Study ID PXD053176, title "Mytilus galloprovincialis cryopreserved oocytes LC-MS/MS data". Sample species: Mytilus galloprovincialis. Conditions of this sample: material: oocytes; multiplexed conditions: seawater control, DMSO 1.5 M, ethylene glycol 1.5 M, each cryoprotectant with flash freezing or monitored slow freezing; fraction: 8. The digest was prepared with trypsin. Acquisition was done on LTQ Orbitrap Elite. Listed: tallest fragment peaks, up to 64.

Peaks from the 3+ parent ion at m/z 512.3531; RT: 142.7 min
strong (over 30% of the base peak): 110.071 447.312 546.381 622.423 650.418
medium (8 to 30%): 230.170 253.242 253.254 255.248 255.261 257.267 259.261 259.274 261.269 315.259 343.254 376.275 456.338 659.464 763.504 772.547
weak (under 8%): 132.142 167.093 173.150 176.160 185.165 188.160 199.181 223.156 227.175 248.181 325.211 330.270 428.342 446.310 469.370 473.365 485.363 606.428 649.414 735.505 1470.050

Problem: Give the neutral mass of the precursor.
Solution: By the relation M = (m/z − 1.00728) × 3, M is 1534.037 Da.

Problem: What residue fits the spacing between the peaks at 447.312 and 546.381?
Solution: Subtraction gives 99.069, which matches the residue mass of valine (V) (99.068).

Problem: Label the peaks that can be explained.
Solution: y1 +K(tmt) = 376.275, y2 +A = 447.312, y3 +V = 546.381, y4 +L = 659.464, y5 +L = 772.547, b1 +(tmt)-L = 343.254, b2 +L = 456.338, b4 +GH = 650.418, b5 +L = 763.504, a1 = 315.259, a2 = 428.342, a3 = 485.363, a4 = 622.423, a5 = 735.505, internal LL-CO = 199.181, internal LL = 227.175, immonium H = 110.071, cleaved tag = 230.170

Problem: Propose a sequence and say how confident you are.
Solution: (tmt)-LLGHLLLVAK(tmt)
Assignment confidence: secure

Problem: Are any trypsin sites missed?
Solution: No, none.

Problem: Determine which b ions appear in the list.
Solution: b1, b2, b4 and b5.